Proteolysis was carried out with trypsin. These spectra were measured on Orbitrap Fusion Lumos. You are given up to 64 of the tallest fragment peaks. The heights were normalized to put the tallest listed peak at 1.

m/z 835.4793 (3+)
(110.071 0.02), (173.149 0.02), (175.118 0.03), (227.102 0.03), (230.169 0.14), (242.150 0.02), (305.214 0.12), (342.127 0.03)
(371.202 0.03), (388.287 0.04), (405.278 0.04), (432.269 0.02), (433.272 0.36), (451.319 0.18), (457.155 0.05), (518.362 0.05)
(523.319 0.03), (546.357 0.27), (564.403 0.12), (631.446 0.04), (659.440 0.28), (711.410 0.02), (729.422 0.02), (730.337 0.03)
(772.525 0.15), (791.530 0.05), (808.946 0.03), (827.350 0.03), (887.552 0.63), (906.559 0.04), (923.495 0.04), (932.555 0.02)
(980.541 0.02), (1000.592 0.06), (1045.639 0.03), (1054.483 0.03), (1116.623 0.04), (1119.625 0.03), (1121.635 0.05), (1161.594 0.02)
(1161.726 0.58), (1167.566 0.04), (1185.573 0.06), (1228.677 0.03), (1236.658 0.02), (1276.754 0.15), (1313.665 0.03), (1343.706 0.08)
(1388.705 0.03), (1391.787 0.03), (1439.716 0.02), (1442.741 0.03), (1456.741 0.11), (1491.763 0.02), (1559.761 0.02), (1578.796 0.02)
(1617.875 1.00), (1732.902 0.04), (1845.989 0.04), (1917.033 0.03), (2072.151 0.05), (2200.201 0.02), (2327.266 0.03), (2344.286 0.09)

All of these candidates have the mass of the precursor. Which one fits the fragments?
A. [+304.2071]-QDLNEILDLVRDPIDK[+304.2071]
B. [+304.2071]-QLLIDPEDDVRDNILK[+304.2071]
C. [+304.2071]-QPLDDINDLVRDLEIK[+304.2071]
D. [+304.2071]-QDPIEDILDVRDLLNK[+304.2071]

Answer: B

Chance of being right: 99%
Interpreted peaks: 227.102 [int PE], 305.214 [tag ion], 342.127 [int DPE], 371.202 [int DVR], 405.278 [a(1)], 433.272 [b(1)], 451.319 [y(1)], 457.155 [int DPED], 518.362 [a(2)], 523.319 [y(6)-NH3++], 546.357 [b(2)], 564.403 [y(2)], 631.446 [a(3)], 659.440 [b(3)], 772.525 [b(4)], 791.530 [y(4)], 887.552 [b(5)], 906.559 [y(5)], 923.495 [y(13)++], 1045.639 [y(6)-NH3], 1161.726 [y(7)], 1228.677 [b(8)], 1276.754 [y(8)], 1343.706 [b(9)], 1391.787 [y(9)], 1617.875 [y(11)], 1732.902 [y(12)], 1845.989 [y(13)], 2072.151 [y(15)]